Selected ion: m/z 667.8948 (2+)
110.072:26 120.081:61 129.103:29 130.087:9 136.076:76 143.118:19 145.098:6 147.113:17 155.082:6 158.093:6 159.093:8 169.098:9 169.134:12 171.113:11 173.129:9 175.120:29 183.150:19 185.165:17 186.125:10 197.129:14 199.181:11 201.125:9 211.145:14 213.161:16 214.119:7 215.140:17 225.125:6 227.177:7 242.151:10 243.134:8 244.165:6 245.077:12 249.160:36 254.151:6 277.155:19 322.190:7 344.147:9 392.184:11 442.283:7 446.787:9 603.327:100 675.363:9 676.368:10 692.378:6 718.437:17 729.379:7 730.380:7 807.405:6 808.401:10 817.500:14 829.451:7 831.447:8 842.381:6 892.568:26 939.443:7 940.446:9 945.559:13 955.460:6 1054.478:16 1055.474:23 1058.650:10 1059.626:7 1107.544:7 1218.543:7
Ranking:
- IYLQVIYPIGR (almost certain, 99%)
Mods: none | Precursor mass error: -0.6 ppm | Cleavages seen: 6 of 10 | Order not shown by the fragments: I1-Y2, I6-Y7, P8-G10
Peaks accounted for: y1 (175.120) | y4 (442.283) | y6 (718.437) | y7 (817.500) | y8 (945.559) | y9 (1058.650) | b2 (277.155) | y1-NH3 (158.093) | a2 (249.160) | imm. Y (136.076)

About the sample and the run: Digest: trypsin. Acquired with HCD fragmentation.